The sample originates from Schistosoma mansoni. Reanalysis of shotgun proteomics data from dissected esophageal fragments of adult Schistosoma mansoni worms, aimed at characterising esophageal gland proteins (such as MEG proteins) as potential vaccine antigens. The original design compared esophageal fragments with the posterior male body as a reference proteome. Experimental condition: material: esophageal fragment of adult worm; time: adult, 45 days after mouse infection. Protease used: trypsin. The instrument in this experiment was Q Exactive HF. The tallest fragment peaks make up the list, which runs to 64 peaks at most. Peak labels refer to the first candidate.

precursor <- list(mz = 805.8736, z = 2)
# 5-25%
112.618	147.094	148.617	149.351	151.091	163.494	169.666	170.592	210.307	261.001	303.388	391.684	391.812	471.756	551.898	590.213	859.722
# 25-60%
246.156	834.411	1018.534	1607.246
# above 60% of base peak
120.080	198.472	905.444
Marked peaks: 246.16 -> y(2) +AR, 834.41 -> y(7), 905.44 -> y(8) +A, 1018.53 -> y(9) +L, 120.08 -> F immonium
Candidate sequences:
#1 DSFNELASWLSDAR - 0.90
Modifications: none
Chemical formula: C70H103N19O25
Bonds covered: 4 of 13
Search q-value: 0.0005
Species: Schistosoma mansoni
Neutral mass: 1609.733 Da
Order not shown by the fragments: D1-E5, S8-D12, A13-R14